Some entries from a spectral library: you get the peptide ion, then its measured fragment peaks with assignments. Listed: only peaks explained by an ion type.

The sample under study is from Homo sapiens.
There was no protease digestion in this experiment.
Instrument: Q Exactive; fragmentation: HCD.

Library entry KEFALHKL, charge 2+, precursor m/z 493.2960
{84.045, 0.119} <immonium E-H2O>
{84.081, 1.000} <immonium K-NH3>
{86.097, 0.627} <immonium L/I>
{101.108, 0.094} <a1>
{102.055, 0.141} <immonium E>
{110.072, 0.250} <immonium H>
{120.081, 0.110} <immonium F>
{132.102, 0.231} <y1>
{240.134, 0.253} <b2-H2O>
{241.118, 0.093} <b2-NH3>
{258.145, 0.102} <b2>
{260.197, 0.206} <y2>
{266.161, 0.095} <HK internal>
{397.256, 0.097} <y3>
{419.235, 0.128} <b7-NH3²⁺>
{427.748, 0.307} <b7²⁺>
{484.288, 0.195} <precursor-H2O²⁺>
{484.785, 0.238} <precursor-NH3²⁺>
{709.362, 0.127} <b6-NH3>
{726.393, 0.238} <b6>
{728.450, 0.276} <y6>
{857.490, 0.260} <y7>
ID confidence: very strong, 99%

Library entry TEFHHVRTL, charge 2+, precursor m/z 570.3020
{86.097, 0.117} <immonium L/I>
{110.072, 0.398} <immonium H>
{120.081, 0.119} <immonium F>
{203.103, 0.224} <a2>
{231.098, 0.464} <b2>
{257.140, 0.072} <FH-CO internal>
{285.135, 0.166} <FH internal>
{313.192, 0.070} <y5²⁺>
{381.722, 0.478} <y6²⁺>
{389.250, 0.249} <y3>
{454.231, 0.169} <b7²⁺>
{455.257, 0.618} <y7²⁺>
{487.230, 0.174} <a4>
{488.320, 0.349} <y4>
{504.757, 0.071} <b8²⁺>
{510.774, 0.068} <y8-H2O²⁺>
{515.225, 0.206} <b4>
{519.779, 0.095} <y8²⁺>
{561.295, 0.189} <precursor-H2O²⁺>
{624.291, 0.072} <a5>
{625.378, 1.000} <y5>
{652.285, 0.103} <b5>
{751.349, 0.083} <b6>
{762.436, 0.331} <y6>
{909.506, 0.247} <y7>
ID confidence: very strong, 99%

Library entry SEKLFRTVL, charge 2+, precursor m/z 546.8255
{84.045, 0.370} <immonium E-H2O>
{84.081, 0.299} <immonium K-NH3>
{86.097, 0.989} <immonium L/I>
{120.081, 0.401} <immonium F>
{132.102, 0.528} <y1>
{189.087, 0.438} <a2>
{201.124, 0.106} <TV internal>
{217.082, 0.304} <b2>
{430.272, 0.146} <y7-NH3²⁺>
{438.787, 0.613} <y7²⁺>
{458.260, 0.271} <b4>
{481.279, 0.187} <b8²⁺>
{488.320, 0.140} <y4>
{537.820, 0.101} <precursor-H2O²⁺>
{635.387, 0.814} <y5>
{748.471, 1.000} <y6>
{876.567, 0.409} <y7>
ID confidence: very strong, 99%